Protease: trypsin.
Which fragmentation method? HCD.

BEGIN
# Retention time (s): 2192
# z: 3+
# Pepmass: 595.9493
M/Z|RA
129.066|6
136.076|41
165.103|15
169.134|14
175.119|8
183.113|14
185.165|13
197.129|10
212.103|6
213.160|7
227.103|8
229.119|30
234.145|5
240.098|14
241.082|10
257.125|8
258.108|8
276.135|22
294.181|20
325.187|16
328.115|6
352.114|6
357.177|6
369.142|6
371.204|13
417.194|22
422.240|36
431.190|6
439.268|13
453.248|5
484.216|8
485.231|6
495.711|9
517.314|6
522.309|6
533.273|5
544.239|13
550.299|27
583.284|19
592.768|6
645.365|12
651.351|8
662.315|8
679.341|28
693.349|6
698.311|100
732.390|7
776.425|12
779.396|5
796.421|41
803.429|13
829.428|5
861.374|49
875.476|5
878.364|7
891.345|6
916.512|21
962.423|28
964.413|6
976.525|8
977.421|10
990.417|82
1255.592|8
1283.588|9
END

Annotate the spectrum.
y7: 796.421
b3: 371.204
b5: 583.284
b6: 698.311
b7: 861.374
b7++: 431.190
b8: 990.417
b8++: 495.711
b9++: 544.239
b10++: 592.768
b11: 1283.588
y2-H2O: 229.119
y3-H2O: 357.177
y4-H2O: 485.231
y7-NH3: 779.396
a8: 962.423
a11: 1255.592
PV-CO internal: 169.134
PV internal: 197.129
EP internal: 227.103
QE-H2O internal: 240.098
QQ internal: 257.125
QE internal: 258.108
PPV internal: 294.181
PVQ internal: 325.187
PDD internal: 328.115
PPVQ internal: 422.240
PVQQ internal: 453.248
DRPD internal: 484.216
PPVQQ internal: 550.299
PPVQQE internal: 679.341
imm Y: 136.076

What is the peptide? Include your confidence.
VDRPDDYEPPVQQEV, secure

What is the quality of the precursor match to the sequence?
Using the theoretical m/z of 595.9478, one obtains an error of +2.4 ppm.